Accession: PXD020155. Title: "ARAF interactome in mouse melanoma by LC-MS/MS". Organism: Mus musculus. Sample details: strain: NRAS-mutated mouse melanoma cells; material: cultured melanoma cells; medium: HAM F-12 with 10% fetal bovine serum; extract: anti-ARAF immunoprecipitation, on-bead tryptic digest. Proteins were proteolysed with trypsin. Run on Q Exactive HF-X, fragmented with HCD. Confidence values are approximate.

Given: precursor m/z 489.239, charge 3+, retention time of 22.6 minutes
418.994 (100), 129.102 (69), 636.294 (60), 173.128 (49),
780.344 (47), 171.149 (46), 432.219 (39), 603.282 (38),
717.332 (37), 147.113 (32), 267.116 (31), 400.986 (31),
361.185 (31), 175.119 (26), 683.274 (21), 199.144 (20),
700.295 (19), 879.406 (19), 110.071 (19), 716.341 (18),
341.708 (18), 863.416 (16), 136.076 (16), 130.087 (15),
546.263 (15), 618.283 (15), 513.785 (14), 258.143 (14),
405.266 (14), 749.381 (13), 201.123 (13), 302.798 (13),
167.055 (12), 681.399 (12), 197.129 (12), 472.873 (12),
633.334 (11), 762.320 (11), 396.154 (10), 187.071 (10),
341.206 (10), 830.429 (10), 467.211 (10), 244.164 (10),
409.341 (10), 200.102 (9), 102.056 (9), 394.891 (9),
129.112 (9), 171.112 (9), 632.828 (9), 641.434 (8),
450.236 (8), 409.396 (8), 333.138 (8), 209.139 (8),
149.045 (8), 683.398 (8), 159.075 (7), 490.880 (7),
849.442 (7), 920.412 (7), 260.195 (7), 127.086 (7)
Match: KTGYGEINGNAGER
ID confidence: 0.99
Cleavages seen: 8 of 13
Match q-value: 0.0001
Organism: Mus musculus
Neutral mass: 1464.695 Da
Residues whose order the peaks leave open: K1-Y4, G5-E6, G12-E13
Peak assignments: 102.056 Imm-E; 129.112 Imm-R; 136.076 Imm-Y; 175.119 y1; 361.185 y3; 432.219 y4; 450.236 b4; 546.263 y5; 603.282 y6; 618.283 b6-18; 636.294 b6; 700.295 y7-17; 717.332 y7; 749.381 b7; 863.416 b8